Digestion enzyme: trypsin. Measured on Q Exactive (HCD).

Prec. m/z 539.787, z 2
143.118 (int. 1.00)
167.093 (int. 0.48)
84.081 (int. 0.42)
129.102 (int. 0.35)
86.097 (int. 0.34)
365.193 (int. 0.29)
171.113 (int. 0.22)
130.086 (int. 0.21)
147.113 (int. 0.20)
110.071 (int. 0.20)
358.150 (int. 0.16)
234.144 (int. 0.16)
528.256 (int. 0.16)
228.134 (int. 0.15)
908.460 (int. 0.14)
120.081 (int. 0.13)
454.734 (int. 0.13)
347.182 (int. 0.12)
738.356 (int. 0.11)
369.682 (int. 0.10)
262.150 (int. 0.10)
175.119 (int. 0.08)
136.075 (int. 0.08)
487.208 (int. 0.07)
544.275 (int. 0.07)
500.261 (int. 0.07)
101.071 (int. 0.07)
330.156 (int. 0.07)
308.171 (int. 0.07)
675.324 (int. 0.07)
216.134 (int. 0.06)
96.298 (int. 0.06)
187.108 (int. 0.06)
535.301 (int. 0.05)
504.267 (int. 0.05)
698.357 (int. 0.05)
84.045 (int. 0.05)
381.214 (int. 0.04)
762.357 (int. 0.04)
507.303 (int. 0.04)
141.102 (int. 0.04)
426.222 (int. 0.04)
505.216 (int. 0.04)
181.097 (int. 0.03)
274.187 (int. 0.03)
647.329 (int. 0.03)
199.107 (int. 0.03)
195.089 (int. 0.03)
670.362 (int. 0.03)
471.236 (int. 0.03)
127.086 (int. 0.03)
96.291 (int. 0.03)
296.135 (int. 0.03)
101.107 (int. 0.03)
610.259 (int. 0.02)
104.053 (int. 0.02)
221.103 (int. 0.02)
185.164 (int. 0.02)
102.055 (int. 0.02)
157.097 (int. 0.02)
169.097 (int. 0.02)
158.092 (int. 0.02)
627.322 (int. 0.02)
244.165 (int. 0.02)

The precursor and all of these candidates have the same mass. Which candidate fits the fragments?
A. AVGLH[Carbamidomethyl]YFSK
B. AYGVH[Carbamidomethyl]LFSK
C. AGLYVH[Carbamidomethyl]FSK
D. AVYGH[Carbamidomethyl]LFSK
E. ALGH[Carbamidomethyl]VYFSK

Answer: A

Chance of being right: 0.90
Explained peaks: imm. K-NH3 (84.081); imm. L/I (86.097); imm. K (101.107); imm. H (110.071); imm. F (120.081); y1-H2O (129.102); y1-NH3 (130.086); imm. Y (136.075); a2 (143.118); y1 (147.113); int(VG) (157.097); b2 (171.113); y2-H2O (216.134); b3 (228.134); y2 (234.144); int(LH[Carbamidomethyl]) (308.171); int(H[Carbamidomethyl]Y-CO) (330.156); int(H[Carbamidomethyl]Y) (358.150); int(GLH[Carbamidomethyl]) (365.193); y5²⁺ (369.682); y3 (381.214); y6²⁺ (426.222); y7²⁺ (454.734); int(LH[Carbamidomethyl]Y) (471.236); y8²⁺ (504.267); int(H[Carbamidomethyl]YF) (505.216); a5 (507.303); int(GLH[Carbamidomethyl]Y) (528.256); b5 (535.301); y4 (544.275); a6 (670.362); b6 (698.357); y5 (738.356); y7 (908.460)